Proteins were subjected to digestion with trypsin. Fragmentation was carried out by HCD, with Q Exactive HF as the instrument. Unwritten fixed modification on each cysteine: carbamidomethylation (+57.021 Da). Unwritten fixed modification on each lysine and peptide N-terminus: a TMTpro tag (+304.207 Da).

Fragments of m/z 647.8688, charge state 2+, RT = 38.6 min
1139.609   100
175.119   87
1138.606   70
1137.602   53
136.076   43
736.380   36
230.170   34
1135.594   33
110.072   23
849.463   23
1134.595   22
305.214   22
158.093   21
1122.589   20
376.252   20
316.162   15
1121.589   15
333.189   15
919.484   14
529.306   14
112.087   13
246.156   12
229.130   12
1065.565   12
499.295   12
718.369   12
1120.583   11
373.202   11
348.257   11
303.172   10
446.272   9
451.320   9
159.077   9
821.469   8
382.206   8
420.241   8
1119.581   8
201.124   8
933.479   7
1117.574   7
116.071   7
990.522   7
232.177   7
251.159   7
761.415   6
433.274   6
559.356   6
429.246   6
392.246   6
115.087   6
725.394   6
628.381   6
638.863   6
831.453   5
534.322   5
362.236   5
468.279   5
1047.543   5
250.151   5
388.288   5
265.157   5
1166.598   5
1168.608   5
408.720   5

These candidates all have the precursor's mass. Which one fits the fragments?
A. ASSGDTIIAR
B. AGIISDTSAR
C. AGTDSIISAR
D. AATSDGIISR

Which one? C, AGTDSIISAR. Matched b and y ions: 4 for A, 6 for B, 12 for C and 3 for D.

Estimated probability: 99%
What each peak is: 175.119 is y1 | 246.156 is y2 | 333.189 is y3 | 446.272 is y4 | 559.356 is y5 | 761.415 is y7 | 919.484 is y9 | 376.252 is b1 | 433.274 is b2 | 534.322 is b3 | 736.380 is b5 | 849.463 is b6 | 158.093 is y1-NH3 | 229.130 is y2-NH3 | 316.162 is y3-NH3 | 429.246 is y4-NH3 | 628.381 is y6-H2O | 718.369 is b5-H2O | 831.453 is b6-H2O | 348.257 is a1 | 821.469 is a6 | 638.863 is precursor-H2O 2+ | 112.087 is imm R-NH3 | 305.214 is intact tag